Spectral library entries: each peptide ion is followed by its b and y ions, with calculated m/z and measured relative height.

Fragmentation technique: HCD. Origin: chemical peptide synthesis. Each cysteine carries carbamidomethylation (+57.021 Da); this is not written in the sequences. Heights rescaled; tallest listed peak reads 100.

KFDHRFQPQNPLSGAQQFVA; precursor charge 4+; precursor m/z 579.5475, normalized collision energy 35
649.823 → 100 (b10++)
592.802 → 15 (b9++)
433.551 → 14 (b10+++)
189.123 → 13 (y2)
862.437 → 9 (b15++)
826.918 → 9 (b14++)
754.891 → 8 (b12++)
480.246 → 7 (b7++)
926.466 → 6 (b16++)
391.198 → 5 (b3)
798.408 → 5 (b13++)
698.349 → 4 (b11++)
575.294 → 4 (b15+++)
660.666 → 3 (b17+++)
959.485 → 3 (b7)
990.495 → 3 (b17++)
395.537 → 3 (b9+++)
465.902 → 3 (b11+++)
532.607 → 3 (b13+++)
528.772 → 2 (b8++)
684.358 → 2 (b5)
503.597 → 2 (b12+++)
464.250 → 2 (y4)
276.171 → 1 (b2)
831.426 → 1 (b6)
663.346 → 1 (y6)
592.309 → 1 (y5)
709.689 → 1 (b18+++)
617.980 → 1 (b16+++)
551.615 → 1 (b14+++)
1298.639 → 1 (b10)

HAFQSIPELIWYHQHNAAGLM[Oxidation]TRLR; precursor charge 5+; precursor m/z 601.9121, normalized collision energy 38
209.103 → 100 (b2)
571.262 → 93 (b5)
484.230 → 54 (b4)
356.172 → 39 (b3)
175.119 → 36 (y1)
692.367 → 31 (y12++)
507.600 → 31 (y13+++)
628.338 → 29 (y11++)
760.897 → 27 (y13++)
842.428 → 26 (y14++)
935.468 → 25 (y15++)
684.346 → 21 (b6)
623.981 → 19 (y15+++)
699.371 → 15 (y17+++)
910.442 → 15 (b8)
559.809 → 13 (y10++)
561.955 → 12 (y14+++)
288.203 → 10 (y2)
242.619 → 9 (b4++)
286.135 → 8 (b5++)
502.787 → 7 (y9++)
661.676 → 7 (y16+++)
1023.526 → 7 (b9)
1048.552 → 7 (y17++)

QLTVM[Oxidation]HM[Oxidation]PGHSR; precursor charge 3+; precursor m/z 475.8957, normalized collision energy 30
553.284 → 100 (y5)
492.711 → 27 (y8++)
419.193 → 15 (y7++)
592.769 → 15 (y10++)
700.320 → 11 (y6)
277.146 → 11 (y5++)
456.231 → 10 (y4)
175.119 → 9 (y1)
542.245 → 8 (y9++)
350.663 → 8 (y6++)
399.210 → 7 (y3)
242.150 → 3 (b2)
837.378 → 3 (y7)
649.311 → 3 (y11++)
262.151 → 3 (y2)

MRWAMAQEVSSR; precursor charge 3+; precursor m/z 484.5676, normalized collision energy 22
577.294 → 100 (y5)
448.251 → 86 (y4)
349.183 → 73 (y3)
676.306 → 54 (b5)
747.343 → 46 (b6)
545.265 → 37 (b4)
502.726 → 33 (b8++)
438.204 → 26 (b7++)
705.353 → 26 (y6)
374.175 → 22 (b6++)
875.401 → 18 (b7)
353.180 → 16 (y6++)
1004.444 → 15 (b8)
776.390 → 12 (y7)
262.151 → 9 (y2)
388.698 → 8 (y7++)
338.657 → 7 (b5++)
224.629 → 7 (y4++)
474.228 → 6 (b3)
175.119 → 5 (y1)
595.776 → 4 (b10++)
288.149 → 3 (b2)
289.151 → 3 (y5++)
454.219 → 3 (y8++)
552.260 → 3 (b9++)
273.136 → 3 (b4++)
660.828 → 2 (y11++)

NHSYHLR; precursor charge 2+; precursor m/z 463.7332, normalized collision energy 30
675.357 → 100 (y5)
252.109 → 46 (b2)
406.712 → 36 (y6++)
588.325 → 28 (y4)
175.119 → 20 (y1)
425.262 → 11 (y3)
288.203 → 6 (y2)
339.141 → 5 (b3)
812.416 → 2 (y6)
639.263 → 2 (b5)
752.347 → 1 (b6)
338.182 → 1 (y5++)